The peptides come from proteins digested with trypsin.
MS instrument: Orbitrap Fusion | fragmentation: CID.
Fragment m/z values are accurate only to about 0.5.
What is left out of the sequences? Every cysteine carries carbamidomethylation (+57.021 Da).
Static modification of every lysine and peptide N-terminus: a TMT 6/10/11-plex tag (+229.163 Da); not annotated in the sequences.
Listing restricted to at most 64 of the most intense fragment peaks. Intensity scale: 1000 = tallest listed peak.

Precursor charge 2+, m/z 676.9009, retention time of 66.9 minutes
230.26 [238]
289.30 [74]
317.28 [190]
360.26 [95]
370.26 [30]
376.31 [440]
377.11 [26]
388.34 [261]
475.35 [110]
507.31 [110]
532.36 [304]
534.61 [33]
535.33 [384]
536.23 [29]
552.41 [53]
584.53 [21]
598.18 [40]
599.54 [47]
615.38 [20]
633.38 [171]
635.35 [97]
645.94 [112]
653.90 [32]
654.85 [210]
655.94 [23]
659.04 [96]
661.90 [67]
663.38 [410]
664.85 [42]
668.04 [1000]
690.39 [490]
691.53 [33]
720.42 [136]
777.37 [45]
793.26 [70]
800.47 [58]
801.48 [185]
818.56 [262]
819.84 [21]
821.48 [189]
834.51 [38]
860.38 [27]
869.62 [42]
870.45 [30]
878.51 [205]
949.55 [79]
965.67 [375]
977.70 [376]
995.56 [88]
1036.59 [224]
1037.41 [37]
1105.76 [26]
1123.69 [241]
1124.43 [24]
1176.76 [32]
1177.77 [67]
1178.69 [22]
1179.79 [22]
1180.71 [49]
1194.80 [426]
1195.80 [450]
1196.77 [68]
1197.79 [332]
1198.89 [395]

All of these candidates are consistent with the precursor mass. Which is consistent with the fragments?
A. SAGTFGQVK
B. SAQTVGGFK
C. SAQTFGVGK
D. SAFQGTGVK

It is D, SAFQGTGVK. Matched b and y fragment ions: 8 for A, 6 for B, 8 for C and 16 for D.

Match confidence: 0.99
Annotation:
  668.04 prec-H2O^2
  690.39 y5
  376.31 y1
  663.38 b4
  535.33 b3
  977.70 b8
  965.67 y7
  532.36 y3
  818.56 y6
  388.34 b2
  1036.59 y8
  878.51 b7
  317.28 b1
  821.48 b6
  801.48 y6-NH3
  633.38 y4
  720.42 b5
  475.35 y2
  507.31 a3
  360.26 a2
  949.55 a8
  289.30 a1
  800.47 y6-H2O
  1037.41 y8+i
  691.53 y5+i
  370.26 b2-H2O
  536.23 b3+i
  615.38 y4-H2O